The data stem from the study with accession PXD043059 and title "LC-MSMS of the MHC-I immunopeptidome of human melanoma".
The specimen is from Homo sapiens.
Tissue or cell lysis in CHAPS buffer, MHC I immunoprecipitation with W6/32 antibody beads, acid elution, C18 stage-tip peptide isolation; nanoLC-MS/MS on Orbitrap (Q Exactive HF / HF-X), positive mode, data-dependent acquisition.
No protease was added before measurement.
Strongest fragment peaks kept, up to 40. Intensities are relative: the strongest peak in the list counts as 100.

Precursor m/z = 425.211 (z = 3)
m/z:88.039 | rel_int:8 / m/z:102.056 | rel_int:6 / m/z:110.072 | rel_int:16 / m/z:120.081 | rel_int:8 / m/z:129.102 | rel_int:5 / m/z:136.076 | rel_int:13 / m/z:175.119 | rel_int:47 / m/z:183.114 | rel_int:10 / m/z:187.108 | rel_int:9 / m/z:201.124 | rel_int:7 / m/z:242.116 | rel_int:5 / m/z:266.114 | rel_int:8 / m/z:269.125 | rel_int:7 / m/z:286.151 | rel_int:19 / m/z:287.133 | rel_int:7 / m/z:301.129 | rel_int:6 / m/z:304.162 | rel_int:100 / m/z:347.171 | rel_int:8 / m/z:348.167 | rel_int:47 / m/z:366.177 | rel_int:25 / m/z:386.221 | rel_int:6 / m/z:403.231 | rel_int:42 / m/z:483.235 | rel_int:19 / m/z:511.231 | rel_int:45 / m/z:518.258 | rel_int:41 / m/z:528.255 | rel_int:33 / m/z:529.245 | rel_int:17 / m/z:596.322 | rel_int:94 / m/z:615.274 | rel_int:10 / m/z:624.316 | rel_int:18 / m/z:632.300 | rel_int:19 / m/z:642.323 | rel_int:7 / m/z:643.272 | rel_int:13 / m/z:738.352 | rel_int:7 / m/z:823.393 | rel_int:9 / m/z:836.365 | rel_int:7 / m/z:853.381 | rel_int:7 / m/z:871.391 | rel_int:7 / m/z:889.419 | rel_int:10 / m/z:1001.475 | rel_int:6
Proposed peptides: {"EVHYINDVER": "99%"}
Mods: none | Share of listed intensity explained: 71% | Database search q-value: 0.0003 | Source protein: Superkiller complex protein 2 (SKIC2, Q15477) | Position in protein: 424-433
Assigned peaks:
m/z:88.039 | rel_int:8 | annotation:imm(D) / m/z:102.056 | rel_int:6 | annotation:a1 / m/z:110.072 | rel_int:16 | annotation:imm(H) / m/z:120.081 | rel_int:8 | annotation:? / m/z:129.102 | rel_int:5 | annotation:? / m/z:136.076 | rel_int:13 | annotation:imm(Y) / m/z:175.119 | rel_int:47 | annotation:y1 / m/z:183.114 | rel_int:10 | annotation:? / m/z:187.108 | rel_int:9 | annotation:? / m/z:201.124 | rel_int:7 | annotation:a2 / m/z:242.116 | rel_int:5 | annotation:? / m/z:266.114 | rel_int:8 | annotation:? / m/z:269.125 | rel_int:7 | annotation:? / m/z:286.151 | rel_int:19 | annotation:y2-H2O / m/z:287.133 | rel_int:7 | annotation:y2-NH3 / m/z:301.129 | rel_int:6 | annotation:int HY / m/z:304.162 | rel_int:100 | annotation:y2 / m/z:347.171 | rel_int:8 | annotation:? / m/z:348.167 | rel_int:47 | annotation:b3-H2O / m/z:366.177 | rel_int:25 | annotation:b3 / m/z:386.221 | rel_int:6 | annotation:? / m/z:403.231 | rel_int:42 | annotation:y3 / m/z:483.235 | rel_int:19 | annotation:? / m/z:511.231 | rel_int:45 | annotation:b4-H2O / m/z:518.258 | rel_int:41 | annotation:y4 / m/z:528.255 | rel_int:33 | annotation:int HYIN / m/z:529.245 | rel_int:17 | annotation:b4 / m/z:596.322 | rel_int:94 | annotation:? / m/z:615.274 | rel_int:10 | annotation:y5-NH3 / m/z:624.316 | rel_int:18 | annotation:b5-H2O / m/z:632.300 | rel_int:19 | annotation:y5 / m/z:642.323 | rel_int:7 | annotation:b5 / m/z:643.272 | rel_int:13 | annotation:? / m/z:738.352 | rel_int:7 | annotation:b6-H2O / m/z:823.393 | rel_int:9 | annotation:? / m/z:836.365 | rel_int:7 | annotation:? / m/z:853.381 | rel_int:7 | annotation:b7-H2O / m/z:871.391 | rel_int:7 | annotation:b7 / m/z:889.419 | rel_int:10 | annotation:? / m/z:1001.475 | rel_int:6 | annotation:?